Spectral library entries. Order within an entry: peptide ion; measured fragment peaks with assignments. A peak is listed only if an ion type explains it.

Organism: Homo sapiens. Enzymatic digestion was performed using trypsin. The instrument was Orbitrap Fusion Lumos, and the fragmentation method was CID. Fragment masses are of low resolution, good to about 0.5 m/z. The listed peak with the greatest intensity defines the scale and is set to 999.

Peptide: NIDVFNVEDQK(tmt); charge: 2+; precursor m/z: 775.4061
343.22 207 b(3)
359.19 84 y(1)-NH3
376.32 303 y(1)
414.24 62 a(4)
442.20 147 b(4)
472.32 81 y(6)-H2O(2+)
487.24 54 y(2)-NH3
504.29 197 y(2)
554.96 126 y(7)(2+)
561.23 56 a(5)
572.23 55 b(5)-NH3
589.28 145 b(5)
619.41 339 y(3)
661.86 192 y(9)(2+)
703.29 127 b(6)
718.62 69 y(10)(2+)
731.38 216 y(4)-NH3
732.33 87 y(4)-NH3+i
748.35 999 y(4)
749.40 163 y(4)+i
766.22 157 precursor-H2O(2+)
785.33 141 b(7)-NH3
802.41 319 b(7)
803.46 67 b(7)+i
847.45 300 y(5)
914.51 109 b(8)-NH3
931.49 109 b(8)
961.65 579 y(6)
1108.62 652 y(7)
1109.74 83 y(7)+i
1174.61 134 b(10)
1207.70 84 y(8)
1322.67 129 y(9)
1323.66 57 y(9)+i
Match probability: 99%

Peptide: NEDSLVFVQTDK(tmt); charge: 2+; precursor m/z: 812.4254
359.12 28 b(3)
376.26 133 y(1)
428.26 24 b(4)-H2O
446.14 34 b(4)
491.24 150 y(2)
531.21 22 a(5)
541.22 88 b(5)-H2O
559.20 87 b(5)
592.29 292 y(3)
593.29 20 y(3)+i
640.24 67 b(6)-H2O
641.27 128 b(6)-NH3
658.35 316 b(6)
702.40 91 y(4)-H2O
703.56 45 y(4)-H2O+i
720.36 597 y(4)
721.50 52 y(4)+i
787.28 54 b(7)-H2O
788.28 146 b(7)-NH3
789.37 30 b(7)-NH3+i
801.44 32 y(5)-H2O
803.45 53 precursor-H2O(2+)
819.64 191 y(5)
886.37 60 b(8)-H2O
887.52 127 b(8)-NH3
904.58 267 b(8)
948.59 64 y(6)-H2O
966.70 999 y(6)
1015.47 20 b(9)-NH3
1032.52 73 b(9)
1065.80 338 y(7)
1115.53 22 b(10)-H2O
1133.47 53 b(10)
1178.71 34 y(8)
1248.57 48 b(11)
1265.70 28 y(9)
Match probability: 99%

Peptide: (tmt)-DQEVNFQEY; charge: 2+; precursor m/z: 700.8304
293.14 162 y(2)-H2O
311.12 84 y(2)
421.04 110 y(3)-H2O
439.11 140 y(3)
586.19 96 y(4)
602.06 774 b(3)
683.31 999 b(4)-H2O or y(5)-NH3
815.38 213 b(5)
962.42 190 b(6)
1090.39 100 b(7)
Match probability: 95%